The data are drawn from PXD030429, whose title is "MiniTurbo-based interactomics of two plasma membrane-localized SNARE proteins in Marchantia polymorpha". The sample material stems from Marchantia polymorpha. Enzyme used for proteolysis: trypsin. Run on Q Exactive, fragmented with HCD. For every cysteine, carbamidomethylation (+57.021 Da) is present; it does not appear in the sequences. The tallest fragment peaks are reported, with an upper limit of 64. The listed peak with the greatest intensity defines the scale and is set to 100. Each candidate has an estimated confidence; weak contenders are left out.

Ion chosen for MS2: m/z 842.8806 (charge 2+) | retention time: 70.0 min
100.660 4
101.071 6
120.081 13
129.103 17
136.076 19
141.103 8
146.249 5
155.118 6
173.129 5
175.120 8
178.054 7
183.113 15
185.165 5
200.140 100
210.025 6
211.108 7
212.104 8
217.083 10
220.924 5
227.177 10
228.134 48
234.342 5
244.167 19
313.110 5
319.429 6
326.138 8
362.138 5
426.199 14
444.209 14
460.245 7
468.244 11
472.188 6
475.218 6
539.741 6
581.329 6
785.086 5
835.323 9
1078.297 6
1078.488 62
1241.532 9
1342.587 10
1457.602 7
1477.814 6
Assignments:
| m/z | ion |
|---|---|
| 244.17 | y2+ |
| 460.25 | y4+ |
| 1078.49 | y9+ |
| 539.74 | y9++ |
| 1241.53 | y10+ |
| 1342.59 | y11+ |
| 1457.60 | y12+ |
| 228.13 | b2+ |
| 444.21 | b4+ |
| 129.10 | y1-H2O+ |
| 211.11 | b2-NH3+ |
| 326.14 | b3-NH3+ |
| 426.20 | b4-H2O+ |
| 200.14 | a2+ |
| 212.10 | int. PN |
| 217.08 | int. DT |
| 472.19 | int. PNME |
| 120.08 | imm F |
| 136.08 | imm Y |
Peptide call: NIDTYPNMEFSEPK
How sure: fairly high
Also possible: n/a
Calculated monoisotopic mass: 1683.7450 Da
Precursor error: +1.0 ppm
Share of listed intensity explained: 70%
Backbone bonds with an ion: 6 of 13
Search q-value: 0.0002
Source protein: AAA+ ATPase domain-containing protein (AXG93_1783s1130, A0A176VC03)
Species: Marchantia polymorpha
Measured neutral mass: 1683.747 Da